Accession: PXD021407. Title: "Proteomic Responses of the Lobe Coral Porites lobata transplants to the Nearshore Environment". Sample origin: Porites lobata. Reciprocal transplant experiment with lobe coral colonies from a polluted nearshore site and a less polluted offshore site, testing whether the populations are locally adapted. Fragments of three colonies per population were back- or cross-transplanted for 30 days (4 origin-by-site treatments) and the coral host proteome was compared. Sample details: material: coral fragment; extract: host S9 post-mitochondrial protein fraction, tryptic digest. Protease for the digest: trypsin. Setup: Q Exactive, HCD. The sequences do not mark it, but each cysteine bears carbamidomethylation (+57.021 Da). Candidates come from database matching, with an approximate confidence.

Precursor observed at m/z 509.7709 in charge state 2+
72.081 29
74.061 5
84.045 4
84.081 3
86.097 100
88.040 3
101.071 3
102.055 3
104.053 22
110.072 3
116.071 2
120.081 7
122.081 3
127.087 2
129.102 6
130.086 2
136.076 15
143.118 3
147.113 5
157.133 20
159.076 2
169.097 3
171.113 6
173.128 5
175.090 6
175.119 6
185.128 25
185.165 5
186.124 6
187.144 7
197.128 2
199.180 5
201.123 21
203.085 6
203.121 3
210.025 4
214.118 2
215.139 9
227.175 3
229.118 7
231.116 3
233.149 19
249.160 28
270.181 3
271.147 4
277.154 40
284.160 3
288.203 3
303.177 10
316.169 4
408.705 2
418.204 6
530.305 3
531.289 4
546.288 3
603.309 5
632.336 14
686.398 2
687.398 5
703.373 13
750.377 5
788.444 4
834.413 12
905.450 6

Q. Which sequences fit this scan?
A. {"IAMATLDAGR": "near certain"}

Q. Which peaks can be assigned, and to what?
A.
mz,ion
86.097,immonium L/I
185.128,b2
104.053,immonium M
201.123,int(LD-28)
157.133,a2
632.336,y6
703.373,y7
834.413,y8
303.177,y3
215.139,int(TL)
229.118,int(LD)
187.144,int(TL-28)
175.119,y1
418.204,y4
175.090,int(AM-28)
905.450,y9
203.085,int(AM)
74.061,immonium T
316.169,b3
531.289,y5
88.040,immonium D
197.128,int(TL-18)
408.705,y8-18^2+

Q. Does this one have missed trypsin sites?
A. Zero.